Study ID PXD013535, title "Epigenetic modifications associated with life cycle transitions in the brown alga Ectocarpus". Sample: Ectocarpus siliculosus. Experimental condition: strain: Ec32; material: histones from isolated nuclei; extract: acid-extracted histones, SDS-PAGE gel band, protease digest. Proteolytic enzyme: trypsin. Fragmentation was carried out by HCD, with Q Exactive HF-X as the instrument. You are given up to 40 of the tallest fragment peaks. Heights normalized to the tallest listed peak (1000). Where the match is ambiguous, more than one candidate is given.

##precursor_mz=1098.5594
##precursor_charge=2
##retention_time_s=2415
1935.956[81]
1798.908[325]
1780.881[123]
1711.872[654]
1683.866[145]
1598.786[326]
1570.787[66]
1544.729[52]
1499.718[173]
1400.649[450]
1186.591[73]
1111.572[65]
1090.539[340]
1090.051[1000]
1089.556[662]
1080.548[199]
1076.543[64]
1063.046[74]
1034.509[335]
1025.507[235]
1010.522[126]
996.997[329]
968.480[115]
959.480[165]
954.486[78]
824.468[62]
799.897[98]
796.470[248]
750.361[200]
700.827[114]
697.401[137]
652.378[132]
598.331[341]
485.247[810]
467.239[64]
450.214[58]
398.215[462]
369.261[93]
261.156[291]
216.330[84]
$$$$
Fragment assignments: 261.156 -> y3 +GGK | 398.215 -> y4 +H | 485.247 -> y5 +S | 598.331 -> y6 +I | 697.401 -> y7 +V | 796.470 -> y8 +V | 1186.591 -> y11 +TC(+71.04)D | 1544.729 -> y15 | 369.261 -> b3 +RIV | 652.378 -> b6 +GPE | 824.468 -> b8 +AT | 1010.522 -> b10 +GE | 1111.572 -> b11 +T | 1400.649 -> b13 +C(+71.04)D | 700.827 -> b13^2 | 1499.718 -> b14 +V | 750.361 -> b14^2 | 1598.786 -> b15 +V | 799.897 -> b15^2 | 1711.872 -> b16 +I | 1798.908 -> b17 +S | 1935.956 -> b18 +H | 968.480 -> b18^2 | 996.997 -> b19^2 +G | 1025.507 -> b20^2 +G | 467.239 -> y5-H2O | 1780.881 -> b17-H2O | 959.480 -> b18-H2O^2 | 1570.787 -> a15 | 1683.866 -> a16 | 1089.556 -> precursor-H2O^2 | 1090.051 -> precursor-NH3^2
Call: RIVGPEATGETC(+71.04)DVVISHGGK
Match probability: 0.75
Observed mass: 2195.104 Da